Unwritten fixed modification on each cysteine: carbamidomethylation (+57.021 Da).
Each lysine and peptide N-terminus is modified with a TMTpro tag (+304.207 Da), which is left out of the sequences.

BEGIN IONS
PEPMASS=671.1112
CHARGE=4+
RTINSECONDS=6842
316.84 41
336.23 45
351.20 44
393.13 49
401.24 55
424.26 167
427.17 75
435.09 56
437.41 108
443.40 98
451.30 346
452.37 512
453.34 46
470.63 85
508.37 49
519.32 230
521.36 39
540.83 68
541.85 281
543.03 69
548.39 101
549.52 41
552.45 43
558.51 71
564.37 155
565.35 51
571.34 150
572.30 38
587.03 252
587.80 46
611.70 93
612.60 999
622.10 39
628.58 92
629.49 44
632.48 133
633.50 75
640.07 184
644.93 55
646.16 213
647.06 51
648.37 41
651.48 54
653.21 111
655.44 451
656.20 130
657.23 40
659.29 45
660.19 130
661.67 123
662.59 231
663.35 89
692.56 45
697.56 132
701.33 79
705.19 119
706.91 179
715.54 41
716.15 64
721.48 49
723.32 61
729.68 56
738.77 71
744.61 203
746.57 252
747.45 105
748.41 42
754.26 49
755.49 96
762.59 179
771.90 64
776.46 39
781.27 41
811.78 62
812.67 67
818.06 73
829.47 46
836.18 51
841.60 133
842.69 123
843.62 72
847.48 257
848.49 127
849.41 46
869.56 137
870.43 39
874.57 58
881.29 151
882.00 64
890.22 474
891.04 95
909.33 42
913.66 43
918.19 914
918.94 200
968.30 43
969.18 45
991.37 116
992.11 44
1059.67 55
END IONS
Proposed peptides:
1) VDINTPDVDVHGPDW(ox)HLK [highly likely]
Share of listed intensity explained: 47%
Bond coverage: 11 of 17
From protein: Neuroblast differentiation-associated protein AHNAK (AHNAK, Q09666)
Protein's organism: Homo sapiens
Assigned peaks: y1 = 451.30, y2 = 564.37, y4^2 = 452.37, y7^2 = 587.03, y8^2 = 655.44, y9^2 = 705.19, y10^2 = 762.59, y12^2 = 869.56, y13^2 = 918.19, y13^3 = 612.60, b2 = 519.32, b3 = 632.48, b5 = 847.48, b11^2 = 755.49, b14^2 = 890.22, b5-18 = 829.47, b9-18^2 = 628.58, b11-18^2 or b4 = 746.57, y2 isotope = 565.35, b5 isotope = 848.49

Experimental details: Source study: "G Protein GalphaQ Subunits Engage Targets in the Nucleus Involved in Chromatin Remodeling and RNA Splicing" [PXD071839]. The sample was obtained from Homo sapiens. Recorded for this sample: strain: HEK293A; material: cells; extract: streptavidin pulldown of biotinylated proteins; multiplexed conditions: Galphaq(Q209L)-TurboID, Galphaq(wild type)-TurboID, TurboID-CaaX control. Protease used: trypsin. Which instrument and fragmentation? Orbitrap Fusion and CID. Fragment masses are of low resolution, good to about 0.5 m/z.